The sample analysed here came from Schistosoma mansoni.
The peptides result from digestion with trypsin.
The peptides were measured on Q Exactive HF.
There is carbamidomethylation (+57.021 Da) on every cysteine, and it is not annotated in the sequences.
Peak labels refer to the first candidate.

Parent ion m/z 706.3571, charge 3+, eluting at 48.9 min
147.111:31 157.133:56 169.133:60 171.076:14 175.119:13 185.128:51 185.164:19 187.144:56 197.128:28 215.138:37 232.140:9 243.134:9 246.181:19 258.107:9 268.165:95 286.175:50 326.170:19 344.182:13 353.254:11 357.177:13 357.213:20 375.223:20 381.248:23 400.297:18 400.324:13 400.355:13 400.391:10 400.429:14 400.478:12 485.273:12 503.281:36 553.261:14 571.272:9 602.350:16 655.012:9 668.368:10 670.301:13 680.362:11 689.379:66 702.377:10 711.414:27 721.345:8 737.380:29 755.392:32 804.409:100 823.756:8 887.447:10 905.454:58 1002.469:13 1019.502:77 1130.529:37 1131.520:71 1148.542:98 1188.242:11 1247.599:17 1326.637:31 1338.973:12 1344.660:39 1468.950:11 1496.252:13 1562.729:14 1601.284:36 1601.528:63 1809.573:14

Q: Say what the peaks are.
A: {"147.111": "y_1 +K", "246.181": "y_2 +V", "375.223": "y_3 +E", "503.281": "y_4 +Q", "602.350": "y_5 +V", "689.379": "y_6 +S", "804.409": "y_7 +D", "905.454": "y_8 +T", "1019.502": "y_9 +N", "1148.542": "y_10 +E", "1247.599": "y_11 +V", "1344.660": "y_12 +P", "185.128": "b_2 +AL", "286.175": "b_3 +T", "357.213": "y_3-H2O", "485.273": "y_4-H2O", "887.447": "y_8-H2O", "1002.469": "y_9-NH3", "1130.529": "y_10-H2O", "1131.520": "y_10-NH3", "268.165": "b_3-H2O", "381.248": "b_4-H2O", "755.392": "b_8-H2O", "157.133": "a_2", "169.133": "int. PV-CO", "187.144": "int. LT-CO", "197.128": "int. PV", "215.138": "int. LT", "243.134": "int. IE", "258.107": "int. QE", "326.170": "int. PVE", "344.182": "int. TIE", "357.177": "int. VQE"}

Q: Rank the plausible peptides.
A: ALTIEGTSPVENTDSVQEVK
Conf.: 0.99